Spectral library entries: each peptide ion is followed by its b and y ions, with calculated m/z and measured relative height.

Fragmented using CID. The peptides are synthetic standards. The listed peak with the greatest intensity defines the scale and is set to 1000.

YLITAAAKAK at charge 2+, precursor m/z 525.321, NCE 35
773.488 = 1000 y8 | 660.404 = 760 y7 | 277.155 = 540 b2 | 559.356 = 300 y6 |
488.319 = 260 y5 | 387.248 = 250 y8^2+ | 390.239 = 90 b3 | 417.282 = 90 y4 |
443.790 = 90 y9^2+ | 903.530 = 70 b9 | 491.286 = 50 b4 | 346.245 = 40 y3 |
562.324 = 40 b5 | 218.150 = 30 y2 | 330.706 = 30 y7^2+ | 633.361 = 30 b6 |
704.398 = 30 b7 | 886.572 = 30 y9 | 416.750 = 20 b8^2+

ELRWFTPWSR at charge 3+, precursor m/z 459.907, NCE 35
448.230 = 1000 y3 | 273.145 = 490 y4^2+ | 545.283 = 490 y4 | 417.219 = 160 b6^2+ |
833.430 = 50 b6 | 323.669 = 40 y5^2+ | 399.235 = 40 b3 | 646.331 = 30 y5 |
262.151 = 20 y2 | 366.695 = 20 b5^2+ | 568.293 = 20 y8^2+

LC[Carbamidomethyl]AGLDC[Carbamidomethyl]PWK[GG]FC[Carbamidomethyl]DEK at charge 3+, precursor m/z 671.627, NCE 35
870.379 = 1000 y13^2+ | 834.861 = 320 y12^2+ | 612.279 = 190 y8^2+ | 698.281 = 180 y5 |
274.122 = 170 b2 | 692.295 = 160 y9^2+ | 950.395 = 130 y14^2+ | 869.363 = 110 b13^2+ |
806.350 = 90 y11^2+ | 749.808 = 80 y10^2+ | 276.155 = 70 y2 | 551.213 = 70 y4 |
630.292 = 70 b6 | 940.419 = 60 y6 | 1223.551 = 60 y8 | 345.159 = 50 b3 |
515.265 = 50 b5 | 790.322 = 50 b7 | 470.713 = 40 y6^2+ | 391.182 = 30 y3 |
402.181 = 30 b4 | 658.300 = 30 b10^2+ | 1073.454 = 30 b9 | 563.753 = 20 y7^2+ |
731.834 = 20 b11^2+ | 811.849 = 20 b12^2+ | 887.375 = 20 b8 | 933.884 = 10 b14^2+ |
1383.582 = 10 y9

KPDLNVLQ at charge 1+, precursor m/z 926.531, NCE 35
780.461 = 1000 b7 | 667.377 = 430 b6 | 798.436 = 110 y7 | 454.266 = 60 b4 |
568.309 = 60 b5 | 586.356 = 30 y5 | 701.383 = 30 y6 | 341.182 = 20 b3

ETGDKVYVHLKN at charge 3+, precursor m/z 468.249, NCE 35
635.843 = 1000 b11^2+ | 637.349 = 850 y11^2+ | 446.724 = 600 b8^2+ | 571.796 = 600 b10^2+ |
511.299 = 450 y4 | 586.825 = 400 y10^2+ | 256.153 = 350 y4^2+ | 374.240 = 350 y3 |
397.190 = 300 b7^2+ | 515.254 = 250 b9^2+ | 403.146 = 200 b4 | 436.753 = 200 y7^2+ |
500.801 = 200 y8^2+ | 610.367 = 200 y5 | 305.687 = 150 y5^2+ | 387.219 = 150 y6^2+ |
531.241 = 150 b5 | 558.314 = 150 y9^2+ | 231.098 = 100 b2 | 261.156 = 100 y2 |
315.658 = 100 b6^2+

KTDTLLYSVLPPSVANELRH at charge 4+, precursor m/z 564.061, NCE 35
616.841 = 1000 y11^2+ | 554.305 = 660 y4 | 511.773 = 520 y9^2+ | 527.951 = 490 y14^3+ |
708.393 = 480 b13^2+ | 709.891 = 420 y13^2+ | 666.375 = 350 y12^2+ | 672.393 = 350 b6 |
473.597 = 230 y13^3+ | 791.423 = 190 y14^2+ | 373.868 = 160 y10^3+ | 425.262 = 160 y3 |
664.877 = 140 b12^2+ | 1021.556 = 140 b9 | 461.748 = 130 b8^2+ | 835.456 = 130 b7 |
637.023 = 120 y17^3+ | 668.347 = 120 y5 | 739.385 = 120 y6 | 904.507 = 120 y16^2+ |
418.232 = 110 b7^2+ | 463.246 = 100 y8^2+ | 700.056 = 90 b19^3+ | 1022.538 = 90 y9 |
444.586 = 80 y12^3+ | 675.365 = 80 y18^3+ | 971.530 = 80 b18^2+ | 757.927 = 70 b14^2+ |
419.730 = 60 y7^2+ | 603.340 = 60 y16^3+ | 847.965 = 60 y15^2+ | 922.488 = 60 b8 |
312.178 = 50 y2 | 446.225 = 50 b4 | 336.700 = 40 b6^2+ | 341.517 = 40 y9^3+ |
370.196 = 40 y6^2+ | 793.445 = 40 b15^2+ | 838.453 = 40 y7 | 925.485 = 40 y8 |
185.440 = 30 y4^3+ | 213.135 = 30 y3^2+ | 280.158 = 30 b5^2+ | 616.350 = 30 b11^2+ |
223.454 = 20 y5^3+ | 334.677 = 20 y5^2+ | 345.177 = 20 b3 | 850.467 = 20 b16^2+ |
914.988 = 10 b17^2+ | 1134.641 = 10 b10

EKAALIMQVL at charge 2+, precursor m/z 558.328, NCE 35
490.269 = 1000 y4 | 492.781 = 750 b9^2+ | 626.387 = 550 b6 | 493.807 = 330 y9^2+ |
359.229 = 230 y3 | 603.353 = 220 y5 | 885.486 = 200 b8 | 513.303 = 180 b5 |
757.428 = 130 b7 | 984.555 = 120 b9 | 231.170 = 110 y2 | 716.438 = 100 y6 |
443.247 = 80 b8^2+ | 400.219 = 50 b4 | 858.512 = 50 y8 | 258.145 = 20 b2 |
329.182 = 20 b3 | 313.697 = 10 b6^2+ | 787.475 = 10 y7

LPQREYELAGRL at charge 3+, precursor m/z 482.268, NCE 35
666.357 = 1000 y11^2+ | 458.730 = 621 b7^2+ | 416.262 = 500 y4 | 529.346 = 327 y5 |
345.224 = 293 y3 | 617.831 = 293 y10^2+ | 515.272 = 241 b8^2+ | 658.388 = 207 y6 |
394.208 = 103 b6^2+ | 475.751 = 86 y8^2+ | 550.790 = 86 b9^2+ | 916.452 = 86 b7 |
553.801 = 69 y9^2+ | 657.352 = 69 b11^2+ | 265.176 = 52 y5^2+ | 211.144 = 34 b2 |
411.229 = 34 y7^2+ | 624.346 = 34 b5 | 787.410 = 34 b6 | 495.304 = 17 b4

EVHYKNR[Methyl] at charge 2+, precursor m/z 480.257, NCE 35
366.177 = 1000 b3 | 415.735 = 340 y6^2+ | 594.336 = 300 y4 | 431.272 = 220 y3 |
303.178 = 100 y2 | 731.395 = 80 y5 | 189.135 = 70 y1 | 529.241 = 70 b4 |
771.378 = 50 b6 | 657.336 = 40 b5 | 386.193 = 30 b6^2+ | 229.118 = 20 b2 |
297.672 = 10 y4^2+

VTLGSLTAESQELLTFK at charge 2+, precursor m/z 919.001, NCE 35
1266.658 = 1000 y11 | 1094.573 = 840 y9 | 1165.610 = 810 y10 | 965.530 = 720 y8 |
395.229 = 510 y3 | 818.943 = 470 y15^2+ | 508.313 = 370 y4 | 1442.774 = 260 b14 |
878.498 = 240 y7 | 750.440 = 220 y6 | 1329.690 = 200 b13 | 1379.742 = 190 y12 |
872.472 = 160 b9 | 621.397 = 140 y5 | 1523.795 = 140 y14 | 571.345 = 110 b6 |
743.430 = 110 b8 | 672.393 = 100 b7 | 1466.774 = 100 y13 | 1216.606 = 90 b12 |
294.181 = 80 y2 | 869.467 = 70 y16^2+ | 1087.563 = 70 b11 | 1543.821 = 60 b15 |
959.504 = 50 b10 | 762.401 = 40 y14^2+ | 1690.890 = 40 b16 | 371.229 = 30 b4 |
458.261 = 20 b5 | 690.374 = 20 y12^2+ | 1636.879 = 20 y15

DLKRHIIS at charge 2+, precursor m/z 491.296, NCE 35
438.774 = 1000 b7^2+ | 433.782 = 420 y7^2+ | 382.232 = 240 b6^2+ | 763.457 = 100 b6 |
377.240 = 90 y6^2+ | 469.277 = 40 y4 | 625.378 = 40 y5 | 219.134 = 30 y2 |
650.373 = 30 b5 | 753.473 = 30 y6 | 325.690 = 20 b5^2+ | 513.314 = 10 b4

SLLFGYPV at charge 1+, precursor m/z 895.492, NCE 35
582.292 = 1000 y5 | 435.224 = 700 y4 | 695.376 = 570 y6 | 378.202 = 550 y3 |
518.297 = 120 b5 | 461.276 = 60 b4 | 314.207 = 30 b3

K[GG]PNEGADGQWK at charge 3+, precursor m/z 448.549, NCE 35
633.299 = 1000 y5 | 356.175 = 690 b6^2+ | 413.688 = 560 b7^2+ | 518.272 = 490 y4 |
442.199 = 460 b8^2+ | 317.153 = 330 y5^2+ | 333.192 = 230 y2 | 551.252 = 220 y10^2+ |
320.656 = 210 b5^2+ | 583.283 = 200 b4 | 640.305 = 200 b5 | 381.182 = 180 y7^2+ |
704.336 = 180 y6 | 352.672 = 170 y6^2+ | 711.342 = 170 b6 | 599.268 = 150 b10^2+ |
506.228 = 140 b9^2+ | 340.198 = 80 b2 | 502.725 = 80 y9^2+ | 227.624 = 60 b3^2+ |
292.145 = 60 b4^2+ | 461.251 = 60 y3 | 147.113 = 50 y1 | 761.358 = 50 y7 |
259.640 = 30 y4^2+ | 454.241 = 30 b3 | 826.369 = 10 b7

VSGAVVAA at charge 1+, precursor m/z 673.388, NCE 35
513.303 = 1000 b6 | 584.340 = 980 b7 | 414.235 = 540 b5 | 315.166 = 150 b4 |
359.229 = 30 y4 | 487.287 = 30 y6 | 574.320 = 10 y7